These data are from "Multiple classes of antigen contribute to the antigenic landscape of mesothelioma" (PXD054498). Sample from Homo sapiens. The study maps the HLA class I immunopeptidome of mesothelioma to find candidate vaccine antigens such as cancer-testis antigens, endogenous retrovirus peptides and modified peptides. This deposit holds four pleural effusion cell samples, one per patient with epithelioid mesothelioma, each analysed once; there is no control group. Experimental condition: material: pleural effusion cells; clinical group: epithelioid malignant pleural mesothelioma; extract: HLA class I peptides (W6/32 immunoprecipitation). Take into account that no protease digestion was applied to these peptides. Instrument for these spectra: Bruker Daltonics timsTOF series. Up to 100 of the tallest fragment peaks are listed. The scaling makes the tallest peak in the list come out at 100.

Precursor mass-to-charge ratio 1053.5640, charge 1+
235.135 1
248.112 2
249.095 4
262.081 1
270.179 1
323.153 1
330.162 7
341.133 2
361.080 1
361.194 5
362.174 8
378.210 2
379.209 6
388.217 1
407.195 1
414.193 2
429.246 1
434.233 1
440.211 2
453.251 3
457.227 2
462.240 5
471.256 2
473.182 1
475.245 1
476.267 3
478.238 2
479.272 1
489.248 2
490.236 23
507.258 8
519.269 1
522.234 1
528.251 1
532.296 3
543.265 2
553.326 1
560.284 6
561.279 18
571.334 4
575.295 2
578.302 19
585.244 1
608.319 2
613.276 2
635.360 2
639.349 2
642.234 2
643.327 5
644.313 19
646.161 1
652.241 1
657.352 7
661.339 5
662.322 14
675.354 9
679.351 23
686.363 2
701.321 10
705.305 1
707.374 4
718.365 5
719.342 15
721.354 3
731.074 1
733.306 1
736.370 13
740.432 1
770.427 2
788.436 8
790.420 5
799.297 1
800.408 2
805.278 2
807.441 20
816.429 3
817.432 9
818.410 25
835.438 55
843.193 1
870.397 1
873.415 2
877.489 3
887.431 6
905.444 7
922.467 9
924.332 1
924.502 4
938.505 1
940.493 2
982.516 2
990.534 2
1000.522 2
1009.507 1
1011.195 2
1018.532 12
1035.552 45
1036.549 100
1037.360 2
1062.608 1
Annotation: 476.267 y5 | 675.354 y7 | 788.436 y8 | 379.209 b3 | 507.258 b4 | 578.302 b5 | 679.351 b6 | 736.370 b7 | 835.438 b8 | 922.467 b9 | 657.352 y7-H2O | 770.427 y8-H2O | 560.284 b5-H2O | 561.279 b5-NH3 | 661.339 b6-H2O | 662.322 b6-NH3 | 718.365 b7-H2O | 719.342 b7-NH3 | 817.432 b8-H2O | 818.410 b8-NH3 | 905.444 b9-NH3 | 479.272 a4 | 807.441 a8 | 1035.552 prec-H2O | 1036.549 prec-NH3
Leading candidate: QHLQATGVSL, firm, 99%
Chemical formula: C45H76N14O15; Calculated mass: 1052.5615 Da; Error: -4.5 ppm; Bonds covered: 8 of 9; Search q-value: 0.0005; From protein: Cullin-3 (CUL3, Q13618); Taxon: Homo sapiens; Residues the ladder does not order: Q1-H2